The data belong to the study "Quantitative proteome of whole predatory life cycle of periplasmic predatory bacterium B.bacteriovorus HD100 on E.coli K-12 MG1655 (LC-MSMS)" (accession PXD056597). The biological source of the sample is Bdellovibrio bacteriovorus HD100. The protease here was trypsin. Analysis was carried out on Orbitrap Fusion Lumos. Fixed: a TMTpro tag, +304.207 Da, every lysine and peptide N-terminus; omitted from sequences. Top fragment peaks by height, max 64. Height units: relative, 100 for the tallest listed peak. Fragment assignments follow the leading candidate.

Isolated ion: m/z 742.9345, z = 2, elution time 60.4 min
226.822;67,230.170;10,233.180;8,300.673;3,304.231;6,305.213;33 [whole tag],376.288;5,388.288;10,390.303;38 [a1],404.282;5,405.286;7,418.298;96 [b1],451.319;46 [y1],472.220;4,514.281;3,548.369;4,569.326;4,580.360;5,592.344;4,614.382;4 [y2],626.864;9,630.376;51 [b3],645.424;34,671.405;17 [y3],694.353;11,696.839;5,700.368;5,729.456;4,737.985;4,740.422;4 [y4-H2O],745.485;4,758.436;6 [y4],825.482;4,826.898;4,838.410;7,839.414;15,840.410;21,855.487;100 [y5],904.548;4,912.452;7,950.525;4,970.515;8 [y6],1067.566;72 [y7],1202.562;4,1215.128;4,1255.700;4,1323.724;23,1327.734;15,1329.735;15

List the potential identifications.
{"LPDPSGYK": "high"}

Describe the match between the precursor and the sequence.
Theoretical m/z 742.9339; mass error +0.9 ppm.

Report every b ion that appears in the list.
b1 and b3.

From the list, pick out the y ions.
y1, y2, y3, y4, y5, y6 and y7.